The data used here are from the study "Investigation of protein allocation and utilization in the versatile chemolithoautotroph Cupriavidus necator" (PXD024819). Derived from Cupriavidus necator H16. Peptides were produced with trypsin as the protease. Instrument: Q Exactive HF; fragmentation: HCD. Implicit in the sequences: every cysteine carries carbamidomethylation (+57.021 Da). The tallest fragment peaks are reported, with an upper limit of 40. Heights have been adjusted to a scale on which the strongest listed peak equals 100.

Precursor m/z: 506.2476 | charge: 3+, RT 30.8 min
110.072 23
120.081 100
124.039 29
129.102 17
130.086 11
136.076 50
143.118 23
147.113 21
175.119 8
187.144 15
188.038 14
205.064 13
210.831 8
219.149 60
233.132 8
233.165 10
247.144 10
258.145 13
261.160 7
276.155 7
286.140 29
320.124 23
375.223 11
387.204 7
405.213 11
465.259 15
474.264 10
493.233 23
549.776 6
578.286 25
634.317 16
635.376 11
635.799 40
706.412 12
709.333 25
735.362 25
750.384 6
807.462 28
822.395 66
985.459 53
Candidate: VFDGLYSTSERDK [0.99]
PTMs: none
Formula: C66H101N17O24
Monoisotopic mass: 1515.7205 Da
Precursor error: +0.3 ppm
Explained intensity: 68%
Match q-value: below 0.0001
From protein: Outer membrane protein assembly factor BamC (bamC, Q0KCC5)
Taxon: Cupriavidus necator
Stretches of unproven order: S9-D12
Matched peaks: 120.081: immonium F; 822.395: y7; 219.149: a2; 985.459: y8; 136.076: immonium Y; 635.799: y11^2; 286.140: internal DGL; 578.286: y10^2; 735.362: y6; 709.333: y12^2; 493.233: y8^2; 320.124: internal FDG; 147.113: y1; 129.102: y1-18; 634.317: y5; 130.086: y1-17; 247.144: b2; 549.776: y9^2
Further peaks fit a co-eluting peptide: GM(ox)TAFIVEK [z=2] - 205.064: b2; 276.155: y2; 375.223: y3; 635.376: y5; 706.412: y6; 807.462: y7